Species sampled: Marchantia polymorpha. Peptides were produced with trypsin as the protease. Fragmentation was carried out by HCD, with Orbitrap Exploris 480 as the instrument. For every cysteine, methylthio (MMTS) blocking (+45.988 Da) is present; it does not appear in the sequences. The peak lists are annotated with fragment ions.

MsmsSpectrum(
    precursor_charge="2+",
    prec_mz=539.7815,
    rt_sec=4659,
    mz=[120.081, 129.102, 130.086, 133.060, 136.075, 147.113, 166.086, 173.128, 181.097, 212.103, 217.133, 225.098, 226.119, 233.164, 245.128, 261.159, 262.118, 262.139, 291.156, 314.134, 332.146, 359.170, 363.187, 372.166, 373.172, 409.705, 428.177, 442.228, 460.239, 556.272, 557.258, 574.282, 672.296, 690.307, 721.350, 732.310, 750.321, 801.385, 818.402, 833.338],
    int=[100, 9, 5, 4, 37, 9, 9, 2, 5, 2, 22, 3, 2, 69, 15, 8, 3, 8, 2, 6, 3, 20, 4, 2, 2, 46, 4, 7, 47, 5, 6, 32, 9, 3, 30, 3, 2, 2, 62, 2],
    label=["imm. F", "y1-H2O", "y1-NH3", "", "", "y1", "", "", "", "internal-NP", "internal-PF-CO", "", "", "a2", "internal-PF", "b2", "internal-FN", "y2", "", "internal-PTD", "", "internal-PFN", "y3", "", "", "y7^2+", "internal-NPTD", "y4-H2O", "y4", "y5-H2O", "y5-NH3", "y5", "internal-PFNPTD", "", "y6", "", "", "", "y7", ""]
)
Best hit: FLPFNPTDK (confidence 99%)
Modified residues: none
Chemical formula: C52H75N11O14
Mass error: -1.0 ppm
Share of listed intensity explained: 86%
Measured neutral mass: 1077.548 Da
Cleavage: one end was not made by the enzyme